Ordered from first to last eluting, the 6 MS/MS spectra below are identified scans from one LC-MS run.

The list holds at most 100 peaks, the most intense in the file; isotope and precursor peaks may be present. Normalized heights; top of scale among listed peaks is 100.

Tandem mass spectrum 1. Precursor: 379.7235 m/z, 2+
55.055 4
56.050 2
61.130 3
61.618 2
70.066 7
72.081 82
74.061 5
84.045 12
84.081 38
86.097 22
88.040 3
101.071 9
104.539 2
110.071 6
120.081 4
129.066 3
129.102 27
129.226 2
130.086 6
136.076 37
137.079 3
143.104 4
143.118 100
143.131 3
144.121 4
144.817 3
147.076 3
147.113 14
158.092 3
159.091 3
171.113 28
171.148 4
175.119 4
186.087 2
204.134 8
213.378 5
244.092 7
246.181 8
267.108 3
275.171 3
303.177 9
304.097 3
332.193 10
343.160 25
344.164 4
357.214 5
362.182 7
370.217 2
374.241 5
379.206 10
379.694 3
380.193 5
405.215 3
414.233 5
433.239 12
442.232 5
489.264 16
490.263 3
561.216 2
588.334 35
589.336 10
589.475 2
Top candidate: AVVDQVK - very strong
Formula: C33H59N9O11; Stretches of unproven order: A1-V2
Fragment assignments:
147.11  y(1)+
246.18  y(2)+
374.24  y(3)+
489.26  y(4)+
588.33  y(5)+
171.11  b(2)+
129.10  y(1)-H2O+
130.09  y(1)-NH3+
357.21  y(3)-NH3+
143.12  a(2)+
244.09  internal DQ
343.16  internal VDQ
442.23  internal VVDQ
72.08  imm. V
84.05  imm. Q-NH3
84.08  imm. K-NH3
88.04  imm. D
101.07  imm. Q
144.12  a(2)+ 13C
344.16  internal VDQ 13C
490.26  y(4)+ 13C
589.34  y(5)+ 13C

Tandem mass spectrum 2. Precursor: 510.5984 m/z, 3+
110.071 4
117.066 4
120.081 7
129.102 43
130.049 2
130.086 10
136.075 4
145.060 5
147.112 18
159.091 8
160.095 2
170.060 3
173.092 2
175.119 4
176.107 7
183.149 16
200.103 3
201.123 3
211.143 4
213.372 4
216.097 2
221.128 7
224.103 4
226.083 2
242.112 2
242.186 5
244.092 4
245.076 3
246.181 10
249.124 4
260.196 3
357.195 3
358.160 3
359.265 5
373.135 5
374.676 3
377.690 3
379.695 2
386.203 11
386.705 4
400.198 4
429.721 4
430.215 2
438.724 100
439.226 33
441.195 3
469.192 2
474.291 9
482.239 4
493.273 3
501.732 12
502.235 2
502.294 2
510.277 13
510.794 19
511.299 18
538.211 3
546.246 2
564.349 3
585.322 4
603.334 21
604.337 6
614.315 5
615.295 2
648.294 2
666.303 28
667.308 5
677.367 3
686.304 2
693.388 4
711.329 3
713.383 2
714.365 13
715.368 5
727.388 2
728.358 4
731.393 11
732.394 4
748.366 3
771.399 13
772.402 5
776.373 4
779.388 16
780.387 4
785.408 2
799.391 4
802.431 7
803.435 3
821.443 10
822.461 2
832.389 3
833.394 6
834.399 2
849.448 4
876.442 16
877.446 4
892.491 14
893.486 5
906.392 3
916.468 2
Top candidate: LKNEENAQEDIVK - very strong
Formula: C64H108N18O25; Stretches of unproven order: L1-K2, N3-E5
Fragment assignments:
147.11  y(1)+
246.18  y(2)+
359.27  y(3)+
474.29  y(4)+
603.33  y(5)+
731.39  y(6)+
802.43  y(7)+
916.47  y(8)+
242.19  b(2)+
614.32  b(5)+
728.36  b(6)+
799.39  b(7)+
400.20  b(7)++
129.10  y(1)-H2O+
130.09  y(1)-NH3+
585.32  y(5)-H2O+
713.38  y(6)-H2O+
714.37  y(6)-NH3+
357.20  y(6)-H2O++
785.41  y(7)-NH3+
711.33  b(6)-NH3+
771.40  a(7)+
358.16  internal EDI
373.14  internal NEE
604.34  y(5)+ 13C
715.37  y(6)-NH3+ 13C
732.39  y(6)+ 13C
772.40  a(7)+ 13C
803.44  y(7)+ 13C

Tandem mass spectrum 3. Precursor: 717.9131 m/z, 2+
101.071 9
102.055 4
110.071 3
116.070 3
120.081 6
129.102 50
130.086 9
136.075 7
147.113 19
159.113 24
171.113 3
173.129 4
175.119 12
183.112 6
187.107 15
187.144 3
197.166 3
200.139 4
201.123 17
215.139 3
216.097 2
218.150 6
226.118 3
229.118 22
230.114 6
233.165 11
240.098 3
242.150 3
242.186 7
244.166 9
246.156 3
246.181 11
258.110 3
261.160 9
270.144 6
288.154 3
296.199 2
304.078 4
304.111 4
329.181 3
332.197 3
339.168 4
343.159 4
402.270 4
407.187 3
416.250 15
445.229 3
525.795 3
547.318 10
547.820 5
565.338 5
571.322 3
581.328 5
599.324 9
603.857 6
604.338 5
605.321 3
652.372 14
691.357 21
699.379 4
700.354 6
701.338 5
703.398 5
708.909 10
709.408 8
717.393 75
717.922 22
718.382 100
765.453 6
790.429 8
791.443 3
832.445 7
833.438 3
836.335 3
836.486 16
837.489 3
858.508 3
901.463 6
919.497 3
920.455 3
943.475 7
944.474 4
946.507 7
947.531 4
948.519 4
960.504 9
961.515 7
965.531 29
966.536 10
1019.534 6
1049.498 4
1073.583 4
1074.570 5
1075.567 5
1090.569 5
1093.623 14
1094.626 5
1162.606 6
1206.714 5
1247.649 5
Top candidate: EVIKEAISYGVVK - very strong
Formula: C66H111N15O20; Stretches of unproven order: E1-V2
Fragment assignments:
147.11  y(1)+
246.18  y(2)+
402.27  y(4)+
565.34  y(5)+
652.37  y(6)+
765.45  y(7)+
836.49  y(8)+
965.53  y(9)+
1093.62  y(10)+
547.32  y(10)++
1206.71  y(11)+
603.86  y(11)++
229.12  b(2)+
1090.57  b(10)+
129.10  y(1)-H2O+
130.09  y(1)-NH3+
947.53  y(9)-H2O+
581.33  b(5)-H2O+
102.06  a(1)+
201.12  a(2)+
708.91  precursor-H2O++
329.18  internal KEA
136.08  imm. Y
547.82  y(10)++ 13C
709.41  precursor-H2O++ 13C
837.49  y(8)+ 13C
966.54  y(9)+ 13C
1094.63  y(10)+ 13C

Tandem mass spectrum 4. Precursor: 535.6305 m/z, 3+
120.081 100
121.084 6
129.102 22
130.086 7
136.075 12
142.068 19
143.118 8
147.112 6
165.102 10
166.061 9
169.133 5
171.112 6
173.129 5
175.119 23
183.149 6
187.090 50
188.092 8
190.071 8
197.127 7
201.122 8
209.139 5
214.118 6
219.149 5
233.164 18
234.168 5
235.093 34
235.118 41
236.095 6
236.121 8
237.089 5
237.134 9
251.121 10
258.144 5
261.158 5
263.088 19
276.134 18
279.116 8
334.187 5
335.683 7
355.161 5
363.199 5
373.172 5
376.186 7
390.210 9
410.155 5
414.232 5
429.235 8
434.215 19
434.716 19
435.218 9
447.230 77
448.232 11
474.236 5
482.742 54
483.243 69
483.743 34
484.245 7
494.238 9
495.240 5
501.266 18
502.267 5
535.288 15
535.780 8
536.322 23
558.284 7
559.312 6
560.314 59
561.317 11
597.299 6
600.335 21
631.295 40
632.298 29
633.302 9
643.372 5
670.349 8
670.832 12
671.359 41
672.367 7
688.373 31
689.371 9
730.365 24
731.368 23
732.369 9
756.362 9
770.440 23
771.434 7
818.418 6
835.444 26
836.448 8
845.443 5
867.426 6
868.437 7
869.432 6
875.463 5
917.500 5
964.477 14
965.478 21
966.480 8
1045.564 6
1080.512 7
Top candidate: AVKDSGIVFQIGSQR - very strong
Formula: C70H117N21O22; Stretches of unproven order: A1-V2, K3-D4, I7-V8, S13-Q14
Fragment assignments:
175.12  y(1)+
390.21  y(3)+
447.23  y(4)+
560.31  y(5)+
688.37  y(6)+
835.44  y(7)+
171.11  b(2)+
414.23  b(4)+
501.27  b(5)+
558.28  b(6)+
770.44  b(8)+
917.50  b(9)+
1045.56  b(10)+
335.68  y(6)-H2O++
818.42  y(7)-NH3+
143.12  a(2)+
258.14  internal SGI
373.17  internal DSGI
120.08  imm. F
121.08  imm. F 13C
448.23  y(4)+ 13C
502.27  b(5)+ 13C
561.32  y(5)+ 13C
689.37  y(6)+ 13C
836.45  y(7)+ 13C
Apparently also in the isolation window: MMFIDPHVHMTSR (3+), giving b(2)+ 263.09, y(3)+ 363.20, b(3)+ 410.16, y(4)+ 494.24, y(5)+ 631.30, y(6)+ 730.37, y(7)+ 867.43, y(8)+ 964.48

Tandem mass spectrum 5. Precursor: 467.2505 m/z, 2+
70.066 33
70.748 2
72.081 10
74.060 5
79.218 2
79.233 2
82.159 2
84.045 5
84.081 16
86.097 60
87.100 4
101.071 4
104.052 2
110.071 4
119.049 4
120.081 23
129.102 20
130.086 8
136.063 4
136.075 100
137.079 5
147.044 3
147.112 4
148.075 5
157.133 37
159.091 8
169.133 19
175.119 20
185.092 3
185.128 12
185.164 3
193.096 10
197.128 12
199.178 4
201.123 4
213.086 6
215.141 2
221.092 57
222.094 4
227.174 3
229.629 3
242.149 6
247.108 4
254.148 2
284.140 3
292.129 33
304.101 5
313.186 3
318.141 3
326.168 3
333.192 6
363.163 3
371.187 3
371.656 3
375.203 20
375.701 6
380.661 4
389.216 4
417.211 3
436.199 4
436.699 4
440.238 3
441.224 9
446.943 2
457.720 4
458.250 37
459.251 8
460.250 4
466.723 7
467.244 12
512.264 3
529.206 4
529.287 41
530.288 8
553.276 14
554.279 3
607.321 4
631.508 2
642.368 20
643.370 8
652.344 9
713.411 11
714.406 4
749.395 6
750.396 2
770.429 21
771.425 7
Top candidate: YGALAPWR - very strong
Formula: C45H64N12O10; Stretches of unproven order: P6-W7
Fragment assignments:
175.12  y(1)+
458.25  y(3)+
529.29  y(4)+
642.37  y(5)+
713.41  y(6)+
770.43  y(7)+
221.09  b(2)+
292.13  b(3)+
440.24  y(3)-H2O+
441.22  y(3)-NH3+
512.26  y(4)-NH3+
193.10  a(2)+
157.13  internal AL-CO
185.13  internal AL
242.15  internal GAL
284.14  internal PW
313.19  internal GALA
70.07  imm. P
86.10  imm. L/I
136.08  imm. Y
159.09  imm. W
87.10  imm. L/I 13C
137.08  imm. Y 13C
222.09  b(2)+ 13C
459.25  y(3)+ 13C
460.25  y(3)+ 13C2
530.29  y(4)+ 13C
643.37  y(5)+ 13C
771.43  y(7)+ 13C

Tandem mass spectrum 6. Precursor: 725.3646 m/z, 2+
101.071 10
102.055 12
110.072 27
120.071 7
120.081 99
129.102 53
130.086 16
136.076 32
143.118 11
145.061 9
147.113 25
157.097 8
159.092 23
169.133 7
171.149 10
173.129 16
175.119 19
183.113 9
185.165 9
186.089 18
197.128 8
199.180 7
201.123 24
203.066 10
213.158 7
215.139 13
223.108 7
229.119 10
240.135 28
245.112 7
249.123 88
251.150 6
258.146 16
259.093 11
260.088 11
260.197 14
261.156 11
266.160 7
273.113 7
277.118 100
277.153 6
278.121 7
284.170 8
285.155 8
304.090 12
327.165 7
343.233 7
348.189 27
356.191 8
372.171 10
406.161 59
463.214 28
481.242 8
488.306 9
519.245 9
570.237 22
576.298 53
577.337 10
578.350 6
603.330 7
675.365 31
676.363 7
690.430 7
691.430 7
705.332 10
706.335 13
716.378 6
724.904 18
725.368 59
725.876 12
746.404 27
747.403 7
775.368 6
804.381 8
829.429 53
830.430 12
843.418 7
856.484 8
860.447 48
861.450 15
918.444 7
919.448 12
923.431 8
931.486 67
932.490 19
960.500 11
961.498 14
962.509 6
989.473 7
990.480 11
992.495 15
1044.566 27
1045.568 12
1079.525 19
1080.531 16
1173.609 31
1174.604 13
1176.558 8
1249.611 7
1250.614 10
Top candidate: FEELANAVLDSNK - very strong
Formula: C63H100N16O23; Stretches of unproven order: F1-E2
Fragment assignments:
147.11  y(1)+
261.16  y(2)+
348.19  y(3)+
463.21  y(4)+
576.30  y(5)+
675.37  y(6)+
746.40  y(7)+
860.45  y(8)+
931.49  y(9)+
1044.57  y(10)+
1173.61  y(11)+
277.12  b(2)+
406.16  b(3)+
519.25  b(4)+
775.37  b(7)+
129.10  y(1)-H2O+
130.09  y(1)-NH3+
843.42  y(8)-NH3+
249.12  a(2)+
725.37  precursor++
185.17  internal VL-CO
186.09  internal AN
201.12  internal LD-CO
203.07  internal DS
213.16  internal VL
229.12  internal LD
259.09  internal EE
285.16  internal NAV
356.19  internal ANAV
102.06  imm. E
120.08  imm. F
278.12  b(2)+ 13C
676.36  y(6)+ 13C
725.88  precursor++ 13C
747.40  y(7)+ 13C
861.45  y(8)+ 13C
932.49  y(9)+ 13C
1045.57  y(10)+ 13C
1174.60  y(11)+ 13C

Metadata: The sample derives from Maribacter sp. MAR_2009_72. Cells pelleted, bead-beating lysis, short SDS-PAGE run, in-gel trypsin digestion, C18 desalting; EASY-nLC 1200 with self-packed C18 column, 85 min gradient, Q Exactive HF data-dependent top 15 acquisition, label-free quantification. The enzyme used for digestion was trypsin. Spectra were acquired by HCD fragmentation; the instrument was Q Exactive HF.